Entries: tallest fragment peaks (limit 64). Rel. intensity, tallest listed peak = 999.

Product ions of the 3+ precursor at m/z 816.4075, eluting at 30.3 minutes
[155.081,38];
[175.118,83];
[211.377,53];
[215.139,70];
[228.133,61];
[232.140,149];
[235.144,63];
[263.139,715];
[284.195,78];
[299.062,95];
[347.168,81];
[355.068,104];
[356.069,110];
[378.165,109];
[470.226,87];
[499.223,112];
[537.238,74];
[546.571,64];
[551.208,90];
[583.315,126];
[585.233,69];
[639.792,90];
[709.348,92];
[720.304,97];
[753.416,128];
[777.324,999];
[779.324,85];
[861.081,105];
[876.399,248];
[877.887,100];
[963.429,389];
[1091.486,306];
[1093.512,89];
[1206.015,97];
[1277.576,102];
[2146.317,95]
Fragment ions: y1+ 175.12 | y2+ 232.14 | y3+ 347.17 | y6+ 720.30 | y7+ 777.32 | y8+ 876.40 | y9+ 963.43 | y10+ 1091.49 | y10-H2O++ 537.24 | int TI 215.14 | int ILG 284.20
Putative IDs:
1. (carb)-ELSGTIKEILGTAQSVGC(cam)NVDGR (0.80)
2. ELSGTIK(carb)EILGTAQSVGC(cam)NVDGR (0.05)
Positional isomers that this scan does not fully resolve.
Source protein: Large ribosomal subunit protein uL11 (RPL12, P30050); Location: 124-146; Protein's organism: Homo sapiens; Neutral mass: 2446.201 Da

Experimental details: Sample: Homo sapiens. Recorded for this sample: run type: fraction series; strain: Jurkat; material: cell lysate; extract: ubiquitinated peptides (COFRADIC enrichment); method: Q Exactive. Enzymatic digestion was performed using trypsin. These are HCD spectra.